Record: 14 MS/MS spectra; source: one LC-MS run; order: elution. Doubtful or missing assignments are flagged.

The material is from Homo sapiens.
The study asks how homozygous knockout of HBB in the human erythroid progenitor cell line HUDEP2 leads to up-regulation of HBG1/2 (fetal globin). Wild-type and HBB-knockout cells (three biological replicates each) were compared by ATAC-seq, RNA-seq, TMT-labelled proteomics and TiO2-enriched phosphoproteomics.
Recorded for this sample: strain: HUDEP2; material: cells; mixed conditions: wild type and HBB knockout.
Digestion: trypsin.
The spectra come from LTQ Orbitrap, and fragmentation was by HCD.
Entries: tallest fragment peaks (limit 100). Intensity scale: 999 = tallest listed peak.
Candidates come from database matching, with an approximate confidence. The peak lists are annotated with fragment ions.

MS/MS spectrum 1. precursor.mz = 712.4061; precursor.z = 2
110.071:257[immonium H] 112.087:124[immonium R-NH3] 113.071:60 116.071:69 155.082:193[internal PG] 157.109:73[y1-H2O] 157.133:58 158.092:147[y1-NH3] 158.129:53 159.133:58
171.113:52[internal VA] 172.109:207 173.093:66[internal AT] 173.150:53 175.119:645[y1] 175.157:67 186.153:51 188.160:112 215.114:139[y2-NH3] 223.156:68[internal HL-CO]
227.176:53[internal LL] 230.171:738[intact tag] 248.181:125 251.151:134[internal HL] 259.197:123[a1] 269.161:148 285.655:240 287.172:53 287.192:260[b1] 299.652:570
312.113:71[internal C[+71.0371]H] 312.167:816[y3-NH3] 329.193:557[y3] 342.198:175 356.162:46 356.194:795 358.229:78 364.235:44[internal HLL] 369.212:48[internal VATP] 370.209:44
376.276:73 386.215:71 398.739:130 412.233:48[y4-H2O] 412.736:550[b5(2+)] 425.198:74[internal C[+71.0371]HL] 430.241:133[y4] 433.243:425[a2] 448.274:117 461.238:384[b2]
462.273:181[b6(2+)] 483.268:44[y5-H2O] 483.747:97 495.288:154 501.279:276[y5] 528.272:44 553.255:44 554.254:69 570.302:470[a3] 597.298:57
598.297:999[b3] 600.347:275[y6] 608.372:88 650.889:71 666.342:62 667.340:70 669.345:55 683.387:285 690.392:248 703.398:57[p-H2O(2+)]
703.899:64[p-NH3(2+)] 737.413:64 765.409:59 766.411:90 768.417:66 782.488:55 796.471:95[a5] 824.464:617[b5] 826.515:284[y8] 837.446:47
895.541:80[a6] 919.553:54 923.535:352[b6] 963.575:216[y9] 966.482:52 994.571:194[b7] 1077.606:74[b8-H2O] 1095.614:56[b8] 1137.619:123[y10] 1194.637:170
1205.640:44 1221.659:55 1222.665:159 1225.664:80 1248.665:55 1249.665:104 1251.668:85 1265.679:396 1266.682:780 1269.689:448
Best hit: [+229.1629]-GC[+71.0371]HLLVATPGR
How sure: very likely
Measured neutral mass: 1422.798 Da

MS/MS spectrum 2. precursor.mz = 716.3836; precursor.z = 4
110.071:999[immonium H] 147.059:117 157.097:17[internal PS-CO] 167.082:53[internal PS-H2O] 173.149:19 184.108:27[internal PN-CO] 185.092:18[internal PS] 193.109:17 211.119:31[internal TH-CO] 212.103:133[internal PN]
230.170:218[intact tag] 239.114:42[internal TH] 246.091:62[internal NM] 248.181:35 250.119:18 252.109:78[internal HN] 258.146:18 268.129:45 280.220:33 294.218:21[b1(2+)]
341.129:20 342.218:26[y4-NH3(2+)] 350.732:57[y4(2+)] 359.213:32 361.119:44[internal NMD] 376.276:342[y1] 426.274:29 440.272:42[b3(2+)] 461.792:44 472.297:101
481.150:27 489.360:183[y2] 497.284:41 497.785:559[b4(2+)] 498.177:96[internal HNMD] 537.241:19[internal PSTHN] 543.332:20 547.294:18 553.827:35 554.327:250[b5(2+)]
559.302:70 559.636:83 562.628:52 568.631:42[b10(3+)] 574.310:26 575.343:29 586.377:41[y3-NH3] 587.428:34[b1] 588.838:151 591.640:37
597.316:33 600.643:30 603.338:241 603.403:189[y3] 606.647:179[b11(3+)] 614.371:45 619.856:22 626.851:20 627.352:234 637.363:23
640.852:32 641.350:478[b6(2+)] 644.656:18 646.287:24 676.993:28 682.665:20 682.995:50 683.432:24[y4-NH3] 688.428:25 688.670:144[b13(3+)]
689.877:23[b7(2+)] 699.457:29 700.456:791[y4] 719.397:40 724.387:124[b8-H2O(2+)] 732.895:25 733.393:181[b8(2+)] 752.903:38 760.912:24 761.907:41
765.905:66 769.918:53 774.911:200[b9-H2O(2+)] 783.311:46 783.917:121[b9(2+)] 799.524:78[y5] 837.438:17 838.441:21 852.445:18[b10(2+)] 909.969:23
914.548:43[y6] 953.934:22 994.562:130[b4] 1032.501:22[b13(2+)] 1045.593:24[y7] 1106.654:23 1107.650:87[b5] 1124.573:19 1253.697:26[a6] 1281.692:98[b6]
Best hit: [+229.1629]-K[+229.1629]YEDIC[+71.0371]PSTHNMDVPNIK[+229.1629]
How sure: very likely
Measured neutral mass: 2861.505 Da

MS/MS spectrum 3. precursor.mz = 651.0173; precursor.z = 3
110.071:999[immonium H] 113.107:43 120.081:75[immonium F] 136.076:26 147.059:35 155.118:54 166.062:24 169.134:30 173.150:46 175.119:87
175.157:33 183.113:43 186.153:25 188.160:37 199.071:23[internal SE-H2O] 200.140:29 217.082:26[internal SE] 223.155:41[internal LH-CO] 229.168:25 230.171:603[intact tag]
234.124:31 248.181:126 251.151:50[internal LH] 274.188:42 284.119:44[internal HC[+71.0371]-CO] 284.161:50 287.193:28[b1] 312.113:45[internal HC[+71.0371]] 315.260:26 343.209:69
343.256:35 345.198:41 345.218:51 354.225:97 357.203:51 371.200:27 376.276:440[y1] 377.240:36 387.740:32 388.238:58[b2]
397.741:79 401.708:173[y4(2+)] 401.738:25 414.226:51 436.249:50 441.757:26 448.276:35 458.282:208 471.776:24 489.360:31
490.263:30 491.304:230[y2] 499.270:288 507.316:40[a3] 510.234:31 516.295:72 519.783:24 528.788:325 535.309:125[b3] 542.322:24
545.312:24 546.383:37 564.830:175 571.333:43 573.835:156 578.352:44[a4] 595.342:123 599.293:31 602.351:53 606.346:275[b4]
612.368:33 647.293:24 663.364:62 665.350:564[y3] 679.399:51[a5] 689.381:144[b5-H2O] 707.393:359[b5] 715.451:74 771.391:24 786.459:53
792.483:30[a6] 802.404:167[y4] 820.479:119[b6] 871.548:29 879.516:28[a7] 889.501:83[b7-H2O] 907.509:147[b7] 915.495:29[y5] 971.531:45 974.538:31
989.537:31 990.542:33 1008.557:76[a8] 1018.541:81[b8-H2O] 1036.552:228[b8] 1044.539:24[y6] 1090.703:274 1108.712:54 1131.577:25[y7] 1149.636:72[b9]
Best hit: [+229.1629]-GTFATLSELHC[+71.0371]DK[+229.1629]
How sure: very likely
Species: Homo sapiens
Measured neutral mass: 1950.030 Da

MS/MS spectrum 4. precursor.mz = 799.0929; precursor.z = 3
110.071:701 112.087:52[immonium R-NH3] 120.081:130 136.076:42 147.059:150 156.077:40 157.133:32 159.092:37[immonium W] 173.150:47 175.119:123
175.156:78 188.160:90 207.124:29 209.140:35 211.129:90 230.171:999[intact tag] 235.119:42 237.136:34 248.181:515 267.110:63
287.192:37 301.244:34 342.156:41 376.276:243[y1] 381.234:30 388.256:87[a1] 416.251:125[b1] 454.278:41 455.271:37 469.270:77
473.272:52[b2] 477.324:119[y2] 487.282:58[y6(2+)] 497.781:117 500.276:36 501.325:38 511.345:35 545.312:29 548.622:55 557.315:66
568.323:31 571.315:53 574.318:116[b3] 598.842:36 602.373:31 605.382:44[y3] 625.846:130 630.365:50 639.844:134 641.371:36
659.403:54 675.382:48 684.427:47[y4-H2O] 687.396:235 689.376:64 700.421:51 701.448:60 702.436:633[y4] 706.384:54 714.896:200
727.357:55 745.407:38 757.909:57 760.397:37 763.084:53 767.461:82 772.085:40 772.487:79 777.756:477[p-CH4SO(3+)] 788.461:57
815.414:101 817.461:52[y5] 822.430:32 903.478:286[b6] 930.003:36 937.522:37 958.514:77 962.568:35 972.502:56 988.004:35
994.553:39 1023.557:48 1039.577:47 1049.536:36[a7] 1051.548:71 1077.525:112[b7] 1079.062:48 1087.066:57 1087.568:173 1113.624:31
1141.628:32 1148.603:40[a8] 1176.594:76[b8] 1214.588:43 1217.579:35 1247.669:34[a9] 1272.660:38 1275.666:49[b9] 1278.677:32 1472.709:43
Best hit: [+229.1629]-WGTLTDC[+71.0371]VVM[+15.9949]RDPQTK[+229.1629]
How sure: very likely
Species: Homo sapiens
Measured neutral mass: 2394.257 Da

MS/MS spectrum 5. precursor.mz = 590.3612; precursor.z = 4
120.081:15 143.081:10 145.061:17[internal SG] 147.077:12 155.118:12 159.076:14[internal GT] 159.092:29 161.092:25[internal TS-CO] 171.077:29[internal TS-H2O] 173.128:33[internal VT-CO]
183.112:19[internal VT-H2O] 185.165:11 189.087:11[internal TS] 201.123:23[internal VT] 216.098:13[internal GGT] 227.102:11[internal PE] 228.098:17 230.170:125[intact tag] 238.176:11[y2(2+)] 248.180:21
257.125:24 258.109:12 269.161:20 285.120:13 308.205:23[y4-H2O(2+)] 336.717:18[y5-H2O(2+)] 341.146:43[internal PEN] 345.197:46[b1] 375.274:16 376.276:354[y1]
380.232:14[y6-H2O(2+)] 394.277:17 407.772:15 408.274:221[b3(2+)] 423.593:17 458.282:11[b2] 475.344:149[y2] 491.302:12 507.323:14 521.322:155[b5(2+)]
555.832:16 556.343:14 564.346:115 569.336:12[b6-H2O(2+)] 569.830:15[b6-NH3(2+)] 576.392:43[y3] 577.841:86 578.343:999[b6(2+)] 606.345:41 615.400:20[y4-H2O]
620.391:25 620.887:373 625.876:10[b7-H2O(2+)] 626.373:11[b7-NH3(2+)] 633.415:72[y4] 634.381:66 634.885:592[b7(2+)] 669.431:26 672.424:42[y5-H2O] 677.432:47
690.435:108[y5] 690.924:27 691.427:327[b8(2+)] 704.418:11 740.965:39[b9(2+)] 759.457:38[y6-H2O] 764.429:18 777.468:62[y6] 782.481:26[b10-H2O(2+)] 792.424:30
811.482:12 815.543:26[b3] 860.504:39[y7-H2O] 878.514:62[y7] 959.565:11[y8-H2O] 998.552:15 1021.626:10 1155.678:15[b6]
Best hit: [TMT6plex]-DLK[TMT6plex]PENILVTSGGTVK[TMT6plex]
How sure: near certain
Calculated mass: 2357.4138 Da
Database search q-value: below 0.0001
Species: Homo sapiens
Measured neutral mass: 2357.416 Da

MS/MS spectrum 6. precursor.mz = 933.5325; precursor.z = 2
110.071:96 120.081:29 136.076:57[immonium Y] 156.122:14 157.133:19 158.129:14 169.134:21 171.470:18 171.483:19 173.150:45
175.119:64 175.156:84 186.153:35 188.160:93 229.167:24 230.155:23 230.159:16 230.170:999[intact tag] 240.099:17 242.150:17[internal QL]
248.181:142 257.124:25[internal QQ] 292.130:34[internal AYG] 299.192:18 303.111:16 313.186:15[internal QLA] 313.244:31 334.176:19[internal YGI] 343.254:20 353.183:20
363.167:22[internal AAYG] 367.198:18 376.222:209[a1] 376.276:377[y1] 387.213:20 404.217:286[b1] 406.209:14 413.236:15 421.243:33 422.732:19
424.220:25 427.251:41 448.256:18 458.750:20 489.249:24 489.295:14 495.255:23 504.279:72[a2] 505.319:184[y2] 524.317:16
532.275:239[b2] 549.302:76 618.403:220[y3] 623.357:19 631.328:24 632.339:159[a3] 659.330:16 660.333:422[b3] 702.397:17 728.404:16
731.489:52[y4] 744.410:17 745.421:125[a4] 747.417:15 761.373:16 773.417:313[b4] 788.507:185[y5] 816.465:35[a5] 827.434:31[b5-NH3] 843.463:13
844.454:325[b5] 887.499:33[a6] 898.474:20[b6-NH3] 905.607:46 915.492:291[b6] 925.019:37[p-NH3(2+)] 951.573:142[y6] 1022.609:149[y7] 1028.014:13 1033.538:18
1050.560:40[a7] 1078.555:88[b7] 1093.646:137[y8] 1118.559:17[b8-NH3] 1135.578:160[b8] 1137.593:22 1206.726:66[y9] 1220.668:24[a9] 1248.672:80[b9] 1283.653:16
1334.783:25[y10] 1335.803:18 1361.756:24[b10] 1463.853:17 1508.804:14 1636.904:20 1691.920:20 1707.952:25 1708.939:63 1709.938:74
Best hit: [+229.1629]-C[+71.0371]QQLAAYGILEK[+229.1629]
How sure: very likely
Species: Homo sapiens
Measured neutral mass: 1865.050 Da

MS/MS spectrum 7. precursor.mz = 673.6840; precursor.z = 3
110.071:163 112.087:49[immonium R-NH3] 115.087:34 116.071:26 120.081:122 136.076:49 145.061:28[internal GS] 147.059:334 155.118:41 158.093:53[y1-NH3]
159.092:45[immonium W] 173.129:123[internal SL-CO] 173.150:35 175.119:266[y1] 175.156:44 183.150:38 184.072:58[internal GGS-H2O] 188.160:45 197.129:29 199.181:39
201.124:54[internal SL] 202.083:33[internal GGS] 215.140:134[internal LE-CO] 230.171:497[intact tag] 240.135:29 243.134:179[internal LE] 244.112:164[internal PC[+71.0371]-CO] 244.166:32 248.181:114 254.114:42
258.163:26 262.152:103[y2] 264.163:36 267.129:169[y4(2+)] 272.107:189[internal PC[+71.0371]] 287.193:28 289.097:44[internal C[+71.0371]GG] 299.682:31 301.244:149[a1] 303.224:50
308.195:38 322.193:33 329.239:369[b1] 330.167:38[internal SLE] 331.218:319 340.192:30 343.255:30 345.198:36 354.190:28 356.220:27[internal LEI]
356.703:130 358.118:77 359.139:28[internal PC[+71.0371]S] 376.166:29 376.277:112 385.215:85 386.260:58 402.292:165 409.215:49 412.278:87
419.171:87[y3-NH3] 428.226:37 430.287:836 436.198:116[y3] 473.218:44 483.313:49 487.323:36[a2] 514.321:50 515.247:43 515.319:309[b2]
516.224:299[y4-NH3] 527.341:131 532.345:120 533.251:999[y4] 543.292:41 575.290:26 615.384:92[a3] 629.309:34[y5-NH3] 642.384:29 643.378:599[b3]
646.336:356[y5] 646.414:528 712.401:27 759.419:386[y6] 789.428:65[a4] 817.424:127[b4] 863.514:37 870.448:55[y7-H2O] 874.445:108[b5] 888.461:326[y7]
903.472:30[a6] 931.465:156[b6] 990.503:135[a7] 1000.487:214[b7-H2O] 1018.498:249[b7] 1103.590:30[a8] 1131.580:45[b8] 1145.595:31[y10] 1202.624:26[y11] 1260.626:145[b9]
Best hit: [+229.1629]-VWQC[+71.0371]GGSLEIIPC[+71.0371]SR
How sure: very likely
Species: Homo sapiens
Measured neutral mass: 2018.030 Da

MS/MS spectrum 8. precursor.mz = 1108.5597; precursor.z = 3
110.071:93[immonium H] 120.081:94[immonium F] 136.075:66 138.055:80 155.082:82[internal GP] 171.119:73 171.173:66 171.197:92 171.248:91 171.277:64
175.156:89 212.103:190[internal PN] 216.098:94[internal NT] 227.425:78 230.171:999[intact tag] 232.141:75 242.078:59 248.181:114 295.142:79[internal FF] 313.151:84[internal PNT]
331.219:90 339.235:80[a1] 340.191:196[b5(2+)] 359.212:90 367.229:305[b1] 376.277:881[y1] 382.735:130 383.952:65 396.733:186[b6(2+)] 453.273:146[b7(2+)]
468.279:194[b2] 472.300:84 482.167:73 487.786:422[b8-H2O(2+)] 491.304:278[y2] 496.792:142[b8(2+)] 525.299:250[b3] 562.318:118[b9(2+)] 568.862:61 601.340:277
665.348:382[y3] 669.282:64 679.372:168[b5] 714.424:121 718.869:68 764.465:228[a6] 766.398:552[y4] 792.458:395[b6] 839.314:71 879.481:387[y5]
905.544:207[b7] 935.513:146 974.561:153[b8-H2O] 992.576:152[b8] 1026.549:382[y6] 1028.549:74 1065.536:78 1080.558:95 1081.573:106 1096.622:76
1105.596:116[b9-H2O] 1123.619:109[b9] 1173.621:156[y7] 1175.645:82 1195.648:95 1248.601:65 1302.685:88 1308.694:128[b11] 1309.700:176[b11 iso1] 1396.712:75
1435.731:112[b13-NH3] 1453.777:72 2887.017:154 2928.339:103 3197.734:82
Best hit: [+229.1629]-HTGPGLLSMANSGPNTNGSQFFLTC[+71.0371]DK[+229.1629]
How sure: very likely
Species: Homo sapiens
Measured neutral mass: 3322.657 Da

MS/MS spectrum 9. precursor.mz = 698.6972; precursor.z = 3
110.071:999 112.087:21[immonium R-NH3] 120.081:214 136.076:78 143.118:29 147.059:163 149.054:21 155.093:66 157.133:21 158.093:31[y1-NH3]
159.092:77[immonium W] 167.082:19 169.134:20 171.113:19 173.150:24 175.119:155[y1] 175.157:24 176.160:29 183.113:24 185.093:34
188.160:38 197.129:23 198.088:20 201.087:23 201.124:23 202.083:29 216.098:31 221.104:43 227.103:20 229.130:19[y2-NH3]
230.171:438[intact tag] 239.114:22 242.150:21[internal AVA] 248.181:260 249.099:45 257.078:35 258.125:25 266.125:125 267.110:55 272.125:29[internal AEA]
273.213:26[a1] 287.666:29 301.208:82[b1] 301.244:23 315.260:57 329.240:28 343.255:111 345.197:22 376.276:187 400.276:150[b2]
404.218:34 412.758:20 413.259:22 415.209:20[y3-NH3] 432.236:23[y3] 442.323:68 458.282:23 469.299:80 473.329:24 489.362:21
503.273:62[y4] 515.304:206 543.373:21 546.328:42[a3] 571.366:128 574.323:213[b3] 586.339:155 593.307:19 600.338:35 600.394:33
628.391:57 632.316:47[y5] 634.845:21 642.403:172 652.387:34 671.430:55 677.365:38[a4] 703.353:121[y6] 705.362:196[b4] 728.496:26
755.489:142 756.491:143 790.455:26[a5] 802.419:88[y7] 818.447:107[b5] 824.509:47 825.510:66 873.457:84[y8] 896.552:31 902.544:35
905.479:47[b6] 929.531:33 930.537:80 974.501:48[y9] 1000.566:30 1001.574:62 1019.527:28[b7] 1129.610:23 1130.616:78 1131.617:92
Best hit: [+229.1629]-AVC[+71.0371]MLSNTTAVAEAWAR
How sure: very likely
Species: Homo sapiens
Measured neutral mass: 2093.070 Da

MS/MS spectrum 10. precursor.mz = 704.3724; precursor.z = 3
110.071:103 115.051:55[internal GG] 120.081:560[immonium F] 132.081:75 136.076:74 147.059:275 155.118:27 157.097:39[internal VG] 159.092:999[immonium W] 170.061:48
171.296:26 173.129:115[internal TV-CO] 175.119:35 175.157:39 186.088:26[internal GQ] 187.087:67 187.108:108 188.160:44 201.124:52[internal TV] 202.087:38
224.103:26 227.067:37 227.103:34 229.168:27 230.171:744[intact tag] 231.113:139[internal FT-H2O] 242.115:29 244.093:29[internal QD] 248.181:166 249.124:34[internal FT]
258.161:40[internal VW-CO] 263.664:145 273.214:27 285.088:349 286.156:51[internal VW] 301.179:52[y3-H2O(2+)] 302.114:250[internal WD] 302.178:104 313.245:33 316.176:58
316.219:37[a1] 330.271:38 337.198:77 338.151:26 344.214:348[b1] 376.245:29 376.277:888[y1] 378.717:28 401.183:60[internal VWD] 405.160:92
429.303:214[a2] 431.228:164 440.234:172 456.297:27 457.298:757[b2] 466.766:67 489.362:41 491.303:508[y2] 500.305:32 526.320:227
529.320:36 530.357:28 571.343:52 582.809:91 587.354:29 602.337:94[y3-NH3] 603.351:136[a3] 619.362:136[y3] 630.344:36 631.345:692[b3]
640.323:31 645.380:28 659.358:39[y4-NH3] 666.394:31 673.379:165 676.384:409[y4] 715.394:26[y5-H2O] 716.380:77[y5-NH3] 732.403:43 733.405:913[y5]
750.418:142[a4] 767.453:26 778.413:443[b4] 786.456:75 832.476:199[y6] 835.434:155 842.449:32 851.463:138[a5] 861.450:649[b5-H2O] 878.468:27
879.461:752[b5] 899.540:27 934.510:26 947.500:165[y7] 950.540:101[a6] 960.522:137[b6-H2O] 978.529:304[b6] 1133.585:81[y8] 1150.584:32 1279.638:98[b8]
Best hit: [+229.1629]-NIC[+71.0371]FTVWDVGGQDK[+229.1629]
How sure: very likely
Species: Homo sapiens
Measured neutral mass: 2110.095 Da

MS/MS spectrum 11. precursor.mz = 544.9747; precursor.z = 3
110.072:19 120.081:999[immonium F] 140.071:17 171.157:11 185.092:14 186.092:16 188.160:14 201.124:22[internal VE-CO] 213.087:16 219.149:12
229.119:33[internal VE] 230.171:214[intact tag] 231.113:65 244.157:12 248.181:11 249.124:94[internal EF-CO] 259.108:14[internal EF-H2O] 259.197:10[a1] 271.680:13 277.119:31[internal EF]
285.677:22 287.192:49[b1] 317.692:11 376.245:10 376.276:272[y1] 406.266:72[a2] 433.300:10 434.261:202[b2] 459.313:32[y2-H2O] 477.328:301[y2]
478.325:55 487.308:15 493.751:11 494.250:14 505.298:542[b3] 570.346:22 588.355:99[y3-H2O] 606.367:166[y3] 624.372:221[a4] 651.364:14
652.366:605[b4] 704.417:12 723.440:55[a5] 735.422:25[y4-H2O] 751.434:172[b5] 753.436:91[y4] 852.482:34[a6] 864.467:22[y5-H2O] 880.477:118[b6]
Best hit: [TMT6plex]-GFAFVEFETK[TMT6plex]
How sure: near certain
Calculated mass: 1631.8965 Da
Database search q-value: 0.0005
Species: Homo sapiens
Measured neutral mass: 1631.902 Da

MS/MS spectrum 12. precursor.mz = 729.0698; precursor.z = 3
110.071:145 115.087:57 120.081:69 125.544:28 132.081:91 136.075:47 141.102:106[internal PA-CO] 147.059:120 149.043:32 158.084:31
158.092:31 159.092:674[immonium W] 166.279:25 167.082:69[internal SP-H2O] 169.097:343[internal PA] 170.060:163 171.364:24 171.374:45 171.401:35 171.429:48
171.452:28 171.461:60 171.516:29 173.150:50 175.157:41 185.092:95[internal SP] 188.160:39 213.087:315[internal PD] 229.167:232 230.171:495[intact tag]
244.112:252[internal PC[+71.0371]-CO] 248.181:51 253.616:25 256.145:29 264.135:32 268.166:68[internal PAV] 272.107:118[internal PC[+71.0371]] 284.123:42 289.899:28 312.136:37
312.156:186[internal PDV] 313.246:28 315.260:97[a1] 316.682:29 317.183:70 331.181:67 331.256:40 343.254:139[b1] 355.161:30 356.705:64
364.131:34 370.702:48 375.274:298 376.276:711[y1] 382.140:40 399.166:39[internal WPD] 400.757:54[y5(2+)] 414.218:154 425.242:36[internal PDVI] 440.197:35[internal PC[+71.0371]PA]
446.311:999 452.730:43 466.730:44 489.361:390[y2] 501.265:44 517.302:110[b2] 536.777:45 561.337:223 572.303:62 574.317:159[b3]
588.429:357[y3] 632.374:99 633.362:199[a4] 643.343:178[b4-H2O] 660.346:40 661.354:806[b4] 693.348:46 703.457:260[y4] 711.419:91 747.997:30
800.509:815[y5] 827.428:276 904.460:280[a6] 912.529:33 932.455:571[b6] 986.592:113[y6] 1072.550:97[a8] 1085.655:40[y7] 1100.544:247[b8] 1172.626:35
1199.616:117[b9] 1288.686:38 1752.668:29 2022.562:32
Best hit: [+229.1629]-LC[+71.0371]GSPC[+71.0371]PAVWPDVIK[+229.1629]
How sure: likely
Other possibilities: [+229.1629]-IC[+71.0371]GSPC[+71.0371]PAVWPDVIK[+229.1629] (long shot)
Measured neutral mass: 2184.188 Da

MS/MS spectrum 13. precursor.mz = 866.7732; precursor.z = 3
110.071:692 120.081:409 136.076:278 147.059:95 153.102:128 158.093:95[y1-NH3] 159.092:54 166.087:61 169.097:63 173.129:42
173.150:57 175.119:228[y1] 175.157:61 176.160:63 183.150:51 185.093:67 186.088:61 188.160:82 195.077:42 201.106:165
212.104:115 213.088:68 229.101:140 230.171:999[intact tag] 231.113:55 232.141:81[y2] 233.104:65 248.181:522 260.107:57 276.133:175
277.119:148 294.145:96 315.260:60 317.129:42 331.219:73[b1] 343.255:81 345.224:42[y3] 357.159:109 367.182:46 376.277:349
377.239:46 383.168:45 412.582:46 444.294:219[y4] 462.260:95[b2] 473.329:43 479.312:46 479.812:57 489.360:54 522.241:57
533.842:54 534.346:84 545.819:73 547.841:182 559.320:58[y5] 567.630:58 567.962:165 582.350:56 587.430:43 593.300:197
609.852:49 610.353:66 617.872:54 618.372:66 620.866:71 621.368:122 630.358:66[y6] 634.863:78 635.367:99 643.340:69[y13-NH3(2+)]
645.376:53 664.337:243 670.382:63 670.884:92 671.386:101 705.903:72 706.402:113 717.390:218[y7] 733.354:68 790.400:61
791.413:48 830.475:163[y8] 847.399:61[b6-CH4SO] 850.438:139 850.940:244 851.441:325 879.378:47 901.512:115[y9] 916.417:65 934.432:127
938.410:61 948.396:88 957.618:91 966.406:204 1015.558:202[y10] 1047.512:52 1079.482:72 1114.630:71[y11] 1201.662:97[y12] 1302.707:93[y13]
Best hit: [+229.1629]-TMM[+15.9949]AC[+71.0371]GGSIQTSVNALSADVLGR
How sure: very likely
Other possibilities: [+229.1629]-TM[+15.9949]MAC[+71.0371]GGSIQTSVNALSADVLGR (long shot)
Species: Homo sapiens
Measured neutral mass: 2597.298 Da

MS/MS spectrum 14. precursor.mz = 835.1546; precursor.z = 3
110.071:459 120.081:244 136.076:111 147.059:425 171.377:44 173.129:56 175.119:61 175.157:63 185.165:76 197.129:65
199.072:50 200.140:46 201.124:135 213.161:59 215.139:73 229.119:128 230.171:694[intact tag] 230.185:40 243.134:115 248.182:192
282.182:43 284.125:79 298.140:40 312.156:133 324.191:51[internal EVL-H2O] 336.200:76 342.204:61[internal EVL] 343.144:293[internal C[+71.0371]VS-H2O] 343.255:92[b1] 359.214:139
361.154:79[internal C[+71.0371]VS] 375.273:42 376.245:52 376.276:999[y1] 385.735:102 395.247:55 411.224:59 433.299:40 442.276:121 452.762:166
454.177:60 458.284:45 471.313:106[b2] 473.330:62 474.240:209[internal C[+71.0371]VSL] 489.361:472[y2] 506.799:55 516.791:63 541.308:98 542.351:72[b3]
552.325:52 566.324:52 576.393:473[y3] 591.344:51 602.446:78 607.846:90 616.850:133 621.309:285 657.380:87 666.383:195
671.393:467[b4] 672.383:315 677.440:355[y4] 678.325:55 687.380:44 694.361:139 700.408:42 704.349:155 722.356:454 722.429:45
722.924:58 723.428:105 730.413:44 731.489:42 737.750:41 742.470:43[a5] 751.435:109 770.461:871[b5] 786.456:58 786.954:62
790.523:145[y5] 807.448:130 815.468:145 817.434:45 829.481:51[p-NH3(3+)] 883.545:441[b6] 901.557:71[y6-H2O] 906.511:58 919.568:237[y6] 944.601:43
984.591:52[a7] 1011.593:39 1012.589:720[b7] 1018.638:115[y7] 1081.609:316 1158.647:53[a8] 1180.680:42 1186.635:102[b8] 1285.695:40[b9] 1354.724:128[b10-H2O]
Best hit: [+229.1629]-LQAEVLEC[+71.0371]VSLVELTSLK[+229.1629]
How sure: very likely
Species: Homo sapiens
Measured neutral mass: 2502.442 Da